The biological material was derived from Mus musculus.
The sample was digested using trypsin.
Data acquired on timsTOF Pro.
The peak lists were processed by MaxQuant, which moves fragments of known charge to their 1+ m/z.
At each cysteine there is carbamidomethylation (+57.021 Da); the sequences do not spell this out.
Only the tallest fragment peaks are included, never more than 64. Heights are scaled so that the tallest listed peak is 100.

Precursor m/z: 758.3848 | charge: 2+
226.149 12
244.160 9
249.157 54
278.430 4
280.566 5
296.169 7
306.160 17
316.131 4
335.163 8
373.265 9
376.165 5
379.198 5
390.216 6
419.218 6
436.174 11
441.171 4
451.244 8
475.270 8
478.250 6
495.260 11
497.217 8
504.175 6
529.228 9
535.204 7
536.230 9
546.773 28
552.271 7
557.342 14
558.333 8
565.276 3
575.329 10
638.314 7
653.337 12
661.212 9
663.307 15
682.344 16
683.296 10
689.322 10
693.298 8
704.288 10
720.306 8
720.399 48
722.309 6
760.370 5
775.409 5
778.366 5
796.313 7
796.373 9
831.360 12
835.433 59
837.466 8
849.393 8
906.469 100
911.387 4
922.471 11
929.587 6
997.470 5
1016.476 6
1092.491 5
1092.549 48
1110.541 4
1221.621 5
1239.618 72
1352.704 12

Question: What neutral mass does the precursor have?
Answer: (m/z − 1.00728) × 2 = 1514.755 Da.

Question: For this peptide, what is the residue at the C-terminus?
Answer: Residue: lysine (K).

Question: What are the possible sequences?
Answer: YLFWADYGQKPK - near certain, 99%

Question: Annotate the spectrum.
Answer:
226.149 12 unknown
244.160 9 unknown
249.157 54 a2
278.430 4 unknown
280.566 5 unknown
296.169 7 unknown
306.160 17 unknown
316.131 4 unknown
335.163 8 unknown
373.265 9 unknown
376.165 5 unknown
379.198 5 unknown
390.216 6 unknown
419.218 6 unknown
436.174 11 unknown
441.171 4 unknown
451.244 8 unknown
475.270 8 unknown
478.250 6 unknown
495.260 11 unknown
497.217 8 unknown
504.175 6 unknown
529.228 9 unknown
535.204 7 unknown
536.230 9 unknown
546.773 28 y9(2+)
552.271 7 unknown
557.342 14 y5
558.333 8 unknown
565.276 3 unknown
575.329 10 unknown
638.314 7 unknown
653.337 12 unknown
661.212 9 unknown
663.307 15 unknown
682.344 16 unknown
683.296 10 unknown
689.322 10 unknown
693.298 8 unknown
704.288 10 unknown
720.306 8 unknown
720.399 48 y6
722.309 6 unknown
760.370 5 unknown
775.409 5 unknown
778.366 5 unknown
796.313 7 unknown
796.373 9 b6
831.360 12 unknown
835.433 59 y7
837.466 8 unknown
849.393 8 unknown
906.469 100 y8
911.387 4 unknown
922.471 11 unknown
929.587 6 unknown
997.470 5 unknown
1016.476 6 unknown
1092.491 5 unknown
1092.549 48 y9
1110.541 4 unknown
1221.621 5 unknown
1239.618 72 y10
1352.704 12 y11

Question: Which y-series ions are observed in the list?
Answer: y5, y6, y7, y8, y9, y10 and y11.